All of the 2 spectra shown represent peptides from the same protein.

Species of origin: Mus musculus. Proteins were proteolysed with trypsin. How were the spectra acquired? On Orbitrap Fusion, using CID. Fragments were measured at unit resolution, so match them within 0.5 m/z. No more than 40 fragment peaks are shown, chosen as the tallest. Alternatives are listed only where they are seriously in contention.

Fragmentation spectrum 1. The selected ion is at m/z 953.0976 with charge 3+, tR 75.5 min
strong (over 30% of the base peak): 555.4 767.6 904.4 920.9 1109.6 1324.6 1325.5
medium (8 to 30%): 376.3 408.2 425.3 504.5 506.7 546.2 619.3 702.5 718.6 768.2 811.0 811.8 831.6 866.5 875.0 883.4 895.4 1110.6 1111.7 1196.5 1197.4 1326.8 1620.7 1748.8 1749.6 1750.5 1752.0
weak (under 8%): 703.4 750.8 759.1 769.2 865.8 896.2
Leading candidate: [+229.1629]-SEMC[+57.0215]ENSEQPQAQPET[+79.9663]PTQK[+229.1629] 99%
Peak labels:
y1	376.3
y2	504.5
y6(2+)	506.7
y7(2+)	555.4
y8(2+)	619.3
y4	702.5
y4 M+1	703.4
y11-H3PO4(2+)	718.6
y11(2+)	767.6
b12(2+)	811.0
y12(2+)	831.6
b13-H2O(2+)	865.8
b13(2+)	875.0
y5	883.4
p-H3PO4(3+)	920.9
y7	1109.6
y7 M+1	1110.6
b8	1196.5
b9	1324.6
b9 M+1	1325.5
b12	1620.7
b13	1748.8

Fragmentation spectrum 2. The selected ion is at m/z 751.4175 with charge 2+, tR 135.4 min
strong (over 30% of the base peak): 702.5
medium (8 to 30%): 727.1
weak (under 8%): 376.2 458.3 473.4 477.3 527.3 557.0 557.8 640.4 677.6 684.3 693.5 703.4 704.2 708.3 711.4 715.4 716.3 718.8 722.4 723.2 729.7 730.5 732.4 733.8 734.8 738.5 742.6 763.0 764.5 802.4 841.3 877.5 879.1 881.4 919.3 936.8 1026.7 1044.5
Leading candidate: [+229.1629]-IDS[+79.9663]ISSLTK[+229.1629] 99%
Peak labels:
y1	376.2
b2	458.3
b3-H3PO4	527.3
b4-H3PO4	640.4
p-H3PO4(2+)	702.5
p-H2O(2+)	742.6
y5	764.5
y6	877.5

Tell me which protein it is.
Reticulon-3 (Rtn3, Q9ES97).

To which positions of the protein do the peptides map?
SEMCENSEQPQAQPETPTQK (509-528), IDSISSLTK (750-758).

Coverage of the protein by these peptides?
Together they cover 29 out of 964 residues (3%).